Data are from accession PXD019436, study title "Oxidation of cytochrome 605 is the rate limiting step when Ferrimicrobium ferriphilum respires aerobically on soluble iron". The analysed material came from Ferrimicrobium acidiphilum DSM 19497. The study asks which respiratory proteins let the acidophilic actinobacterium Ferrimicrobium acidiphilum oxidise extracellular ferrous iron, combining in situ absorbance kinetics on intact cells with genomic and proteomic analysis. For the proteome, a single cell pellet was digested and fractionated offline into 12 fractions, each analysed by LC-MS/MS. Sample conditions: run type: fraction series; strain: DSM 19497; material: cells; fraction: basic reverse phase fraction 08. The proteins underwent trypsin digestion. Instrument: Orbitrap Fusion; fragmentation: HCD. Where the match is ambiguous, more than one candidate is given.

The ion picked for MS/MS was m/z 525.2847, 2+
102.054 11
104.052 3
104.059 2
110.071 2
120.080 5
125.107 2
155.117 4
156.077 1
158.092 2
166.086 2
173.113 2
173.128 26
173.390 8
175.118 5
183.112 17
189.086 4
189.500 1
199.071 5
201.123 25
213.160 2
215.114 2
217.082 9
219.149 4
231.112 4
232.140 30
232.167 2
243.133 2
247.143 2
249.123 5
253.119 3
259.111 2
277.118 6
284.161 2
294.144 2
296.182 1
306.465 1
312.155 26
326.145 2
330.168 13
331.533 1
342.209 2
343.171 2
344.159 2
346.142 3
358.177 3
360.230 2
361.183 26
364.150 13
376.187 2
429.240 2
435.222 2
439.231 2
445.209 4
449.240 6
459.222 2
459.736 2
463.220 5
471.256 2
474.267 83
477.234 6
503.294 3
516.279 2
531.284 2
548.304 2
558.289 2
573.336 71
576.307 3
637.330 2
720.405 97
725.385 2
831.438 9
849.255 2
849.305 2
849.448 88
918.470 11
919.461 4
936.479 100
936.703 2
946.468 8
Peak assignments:
Imm-E: 102.054
Imm-F: 120.080
y1-17: 158.092
a2: 173.128
y1: 175.118
b2-18: 183.112
int. SE-28: 189.086
int. SE-18: 199.071
b2: 201.123
int. VL: 213.160
y2-17: 215.114
int. SE: 217.082
int. FV-28: 219.149
y2: 232.140
int. LE: 243.133
int. FV: 247.143
int. EF-28: 249.123
int. EF: 277.118
b3-18: 312.155
b3: 330.168
y3-18: 343.171
y3-17: 344.159
int. SEF-18: 346.142
int. EFV-18: 358.177
int. FVL: 360.230
y3: 361.183
int. SEF: 364.150
int. EFV: 376.187
a4: 449.240
b4-18: 459.222
y8-18(2+): 459.736
int. SEFV: 463.220
y4: 474.267
b4: 477.234
prec-18(2+): 516.279
a5: 548.304
b5-18: 558.289
y5: 573.336
b5: 576.307
y6: 720.405
y7-18: 831.438
y7: 849.448
y8-18: 918.470
y8-17: 919.461
y8: 936.479
Call: LSEFVLEGR 99%
Mods: none | Elemental formula: C47H76N12O15 | Calculated monoisotopic mass: 1048.5553 Da | Error: -0.4 ppm | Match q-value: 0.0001 | Taxon: Ferrimicrobium acidiphilum | Neutral mass: 1048.555 Da | Residues the ladder does not order: none